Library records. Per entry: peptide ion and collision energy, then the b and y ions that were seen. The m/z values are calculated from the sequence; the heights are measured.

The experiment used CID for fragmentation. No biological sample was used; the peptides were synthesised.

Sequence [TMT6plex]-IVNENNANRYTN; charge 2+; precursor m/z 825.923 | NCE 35
343.254 86 b1
442.323 66 b2
553.273 10 y4
556.366 38 b3
627.841 90 b9 2+
667.316 10 y5
685.408 100 b4
709.373 38 b10 2+
738.353 59 y6
759.897 76 b11 2+
799.451 34 b5
852.396 21 y7
913.494 45 b6
966.439 55 y8
984.531 48 b7
1095.481 17 y9
1098.574 31 b8
1209.524 52 y10
1308.593 79 y11

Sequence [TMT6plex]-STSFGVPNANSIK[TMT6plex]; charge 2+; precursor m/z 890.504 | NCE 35
317.202 2 b1
376.276 15 y1
418.250 3 b2
489.360 4 y2
505.282 6 b3
576.392 6 y3
652.350 10 b4
690.435 5 y4
709.372 29 b5
761.472 4 y5
808.440 76 b6
875.515 4 y6
972.568 100 y7
1019.536 3 b8
1071.636 4 y8
1090.573 4 b9
1128.657 14 y9
1204.616 4 b10
1275.726 5 y10
1291.648 4 b11
1362.758 5 y11
1404.732 7 b12
1463.806 3 y12

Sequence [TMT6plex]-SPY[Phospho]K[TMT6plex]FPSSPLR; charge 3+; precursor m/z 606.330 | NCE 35
175.119 5 y1
288.203 1 y2
317.202 27 b1
385.256 11 y3
472.288 11 y4
507.775 3 b4 2+
559.320 4 y5
581.309 21 b5 2+
629.836 2 b6 2+
656.373 22 y6
657.285 7 b3
673.352 6 b7 2+
702.368 8 y9 2+
716.868 2 b8 2+
750.894 100 y10 2+
765.394 4 b9 2+
803.441 9 y7
821.936 23 b10 2+

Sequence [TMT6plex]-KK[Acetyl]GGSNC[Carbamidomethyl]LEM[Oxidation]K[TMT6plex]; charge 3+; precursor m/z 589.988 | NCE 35
188.642 4 y1 2+
262.159 3 y2 2+
293.200 2 b3 2+
321.710 1 b4 2+
326.681 5 y3 2+
358.265 3 b1
365.226 5 b5 2+
376.276 69 y1
383.223 6 y4 2+
422.248 13 b6 2+
463.238 19 y5 2+
502.263 28 b7 2+
520.259 14 y6 2+
523.311 61 y2
528.371 17 b2
558.805 100 b8 2+
563.775 36 y7 2+
620.797 7 y9 2+
623.327 42 b9 2+
642.414 6 b4
652.354 66 y3
696.844 22 b10 2+
705.850 8 y10 2+
729.446 12 b5
765.438 25 y4
843.489 14 b6
925.468 3 y5
1003.519 4 b7
1039.511 2 y6
1116.603 3 b8

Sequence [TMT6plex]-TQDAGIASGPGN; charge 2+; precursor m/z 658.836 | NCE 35
287.135 40 y3
331.218 2 b1
344.156 36 y4
431.188 63 y5
459.276 2 b2
502.226 67 y6
574.303 5 b3
615.310 5 y7
645.341 9 b4
672.331 6 y8
702.362 5 b5
743.368 4 y9
815.446 93 b6
858.395 2 y10
886.483 100 b7
973.515 59 b8
1030.537 59 b9

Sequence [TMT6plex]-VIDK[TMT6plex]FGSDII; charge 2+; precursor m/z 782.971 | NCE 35
329.239 3 b1
442.323 2 b2
531.342 4 b5 2+
557.350 15 b3
559.852 2 b6 2+
603.368 3 b7 2+
651.335 2 y6
660.882 100 b8 2+
717.424 18 b9 2+
1008.593 12 y7
1123.620 2 y8
1236.704 4 y9

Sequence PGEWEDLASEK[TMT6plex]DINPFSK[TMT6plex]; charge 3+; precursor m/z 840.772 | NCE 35
376.276 14 y1
463.308 19 y2
599.246 14 b5
610.376 5 y3
703.924 14 y8 2+
707.429 100 y4
714.273 19 b6
736.367 19 b11 2+
768.445 14 y9 2+
793.880 62 b12 2+
811.961 52 y10 2+
821.472 62 y5
827.357 10 b7
847.480 5 y11 2+
850.422 10 b13 2+
898.394 19 b8
904.022 33 y12 2+
907.444 52 b14 2+
934.556 19 y6
961.535 38 y13 2+
1026.057 24 y14 2+
1029.505 10 b16 2+
1049.583 10 y7
1073.021 10 b17 2+
1114.469 5 b10
1119.096 19 y15 2+
1183.618 19 y16 2+
1212.128 5 y17 2+

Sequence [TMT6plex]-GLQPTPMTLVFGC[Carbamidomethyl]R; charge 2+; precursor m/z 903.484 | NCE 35
287.192 9 b1
392.171 2 y3
400.276 27 b2
528.334 55 b3
539.240 6 y4
625.387 3 b4
638.308 4 y5
726.435 20 b5
751.392 5 y6
760.392 1 y13 2+
823.488 2 b6
852.440 7 y7
954.528 4 b7
983.480 2 y8
1055.576 5 b8
1080.533 29 y9
1168.660 9 b9
1181.581 6 y10
1267.728 13 b10
1278.633 100 y11
1406.692 10 y12
1414.797 5 b11
1471.818 2 b12
1519.776 4 y13
1631.849 5 b13

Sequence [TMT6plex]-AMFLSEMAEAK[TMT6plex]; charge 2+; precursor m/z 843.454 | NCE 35
301.207 27 b1
376.276 33 y1
432.248 49 b2
447.313 63 y2
576.355 30 y3
579.316 78 b3
647.393 42 y4
692.400 64 b4
693.354 14 y10 2+
778.433 66 y5
779.432 56 b5
907.476 33 y6
908.475 71 b6
994.508 100 y7
1039.515 42 b7
1107.592 56 y8
1110.552 38 b8
1239.595 53 b9
1254.660 43 y9
1310.632 23 b10
1385.701 31 y10

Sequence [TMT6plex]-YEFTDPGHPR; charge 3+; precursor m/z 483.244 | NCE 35
175.119 3 y1
205.119 8 y3 2+
233.630 1 y4 2+
272.172 16 y2
282.156 100 y5 2+
339.670 5 y6 2+
390.193 3 y7 2+
409.231 7 y3
463.728 3 y8 2+
466.252 17 y4
522.276 13 b2
563.305 33 y5
588.780 9 b8 2+
669.345 14 b3
678.332 6 y6
770.392 5 b4
885.419 38 b5

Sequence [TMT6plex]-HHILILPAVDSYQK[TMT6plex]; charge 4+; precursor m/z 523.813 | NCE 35
244.157 9 b4 3+
252.671 15 y2 2+
309.190 6 b3 2+
334.202 15 y3 2+
351.897 2 b7 3+
365.732 4 b4 2+
375.576 6 b8 3+
376.276 68 y1
377.718 17 y4 2+
408.599 19 b9 3+
422.274 4 b5 2+
435.232 6 y5 2+
446.941 11 b10 3+
475.952 17 b11 3+
478.816 13 b6 2+
504.288 100 b2
530.306 15 b12 3+
562.861 45 b8 2+
568.811 4 y8 2+
572.993 19 b13 3+
612.395 47 b9 2+
667.398 8 y3
669.908 40 b10 2+
713.424 74 b11 2+
794.979 17 y12 2+
956.624 4 b6

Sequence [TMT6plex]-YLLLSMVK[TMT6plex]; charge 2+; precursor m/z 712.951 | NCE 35
376.276 48 y1
393.234 48 b1
475.344 38 y2
506.318 71 b2
606.385 32 y3
619.402 94 b3
693.417 100 y4
732.486 59 b4
806.501 80 y5
819.518 36 b5
919.585 67 y6
950.558 22 b6
1032.669 56 y7
1049.627 40 b7

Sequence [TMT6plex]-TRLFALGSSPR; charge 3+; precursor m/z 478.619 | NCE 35
175.119 11 y1
223.622 2 y4 2+
244.163 20 b2 2+
272.172 9 y2
300.705 5 b3 2+
308.674 3 y6 2+
331.218 4 b1
359.204 7 y3
374.239 11 b4 2+
409.758 20 b5 2+
446.236 18 y4
466.300 38 b6 2+
474.269 1 y9 2+
487.319 2 b2
494.811 12 b7 2+
503.257 100 y5
538.327 25 b8 2+
552.320 3 y10 2+
581.843 71 b9 2+
600.403 2 b3
616.341 47 y6
630.369 19 b10 2+
687.378 22 y7
747.471 1 b4
818.509 3 b5
834.447 8 y8
931.593 2 b6
947.531 5 y9
988.614 1 b7
1075.646 1 b8